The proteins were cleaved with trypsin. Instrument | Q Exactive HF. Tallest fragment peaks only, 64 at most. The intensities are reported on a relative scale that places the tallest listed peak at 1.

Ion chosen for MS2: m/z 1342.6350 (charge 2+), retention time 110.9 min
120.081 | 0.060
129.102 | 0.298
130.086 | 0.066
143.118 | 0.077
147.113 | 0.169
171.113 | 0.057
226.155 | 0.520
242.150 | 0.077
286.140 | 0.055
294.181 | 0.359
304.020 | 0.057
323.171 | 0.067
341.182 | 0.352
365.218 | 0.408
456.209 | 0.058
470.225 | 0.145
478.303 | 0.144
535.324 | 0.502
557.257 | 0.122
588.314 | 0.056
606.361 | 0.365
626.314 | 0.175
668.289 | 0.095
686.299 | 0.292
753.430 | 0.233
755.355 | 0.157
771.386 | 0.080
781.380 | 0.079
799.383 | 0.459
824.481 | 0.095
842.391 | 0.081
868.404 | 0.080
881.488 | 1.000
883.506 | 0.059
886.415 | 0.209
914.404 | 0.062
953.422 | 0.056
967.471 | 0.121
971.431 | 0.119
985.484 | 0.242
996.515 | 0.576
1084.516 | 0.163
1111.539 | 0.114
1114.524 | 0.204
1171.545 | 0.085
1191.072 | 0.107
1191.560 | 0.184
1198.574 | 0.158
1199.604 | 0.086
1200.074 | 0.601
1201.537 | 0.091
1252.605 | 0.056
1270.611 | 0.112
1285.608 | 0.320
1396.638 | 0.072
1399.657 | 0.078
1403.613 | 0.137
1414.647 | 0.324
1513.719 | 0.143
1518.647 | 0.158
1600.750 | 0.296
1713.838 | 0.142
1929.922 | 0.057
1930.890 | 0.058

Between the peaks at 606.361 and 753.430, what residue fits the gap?
gap=147.069; residue=phenylalanine (F); residue mass=147.068

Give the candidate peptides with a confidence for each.
GIDPKDESELSVESSDN(+0.98)GAFAGLAFK 0.99

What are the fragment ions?
120.08 -> imm. F; 129.10 -> y1-H2O; 130.09 -> y1-NH3; 143.12 -> a2; 147.11 -> y1; 171.11 -> b2; 226.16 -> internal PK; 242.15 -> internal AGL; 286.14 -> b3; 294.18 -> y2; 341.18 -> internal DPK; 365.22 -> y3; 456.21 -> internal DPKD; 470.23 -> internal PKDE; 478.30 -> y4; 535.32 -> y5; 557.26 -> internal PKDES; 606.36 -> y6; 626.31 -> b6; 686.30 -> internal PKDESE; 753.43 -> y7; 755.36 -> b7; 842.39 -> b8; 881.49 -> y9; 953.42 -> b9-H2O; 971.43 -> b9; 996.52 -> y10; 1084.52 -> b10; 1111.54 -> y11; 1171.55 -> b11; 1191.07 -> y23-H2O^2; 1191.56 -> y23-NH3^2; 1198.57 -> y12; 1200.07 -> y23^2; 1252.61 -> b12-H2O; 1270.61 -> b12; 1285.61 -> y13; 1396.64 -> y14-H2O; 1399.66 -> b13; 1414.65 -> y14; 1513.72 -> y15; 1600.75 -> y16; 1713.84 -> y17; 1929.92 -> y19

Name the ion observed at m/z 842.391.
Ion: b8. m/z: 842.391. Corresponds to the first 8 residues (GIDPKDES), charge 1+.

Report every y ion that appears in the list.
y1, y2, y3, y4, y5, y6, y7, y9, y10, y11, y12, y13, y14, y15, y16, y17, y19 and y23.

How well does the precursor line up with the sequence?
m/z (calc) = 1342.6323; error = +2.0 ppm.

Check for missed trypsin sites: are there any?
Yes: after K5 (1 in all).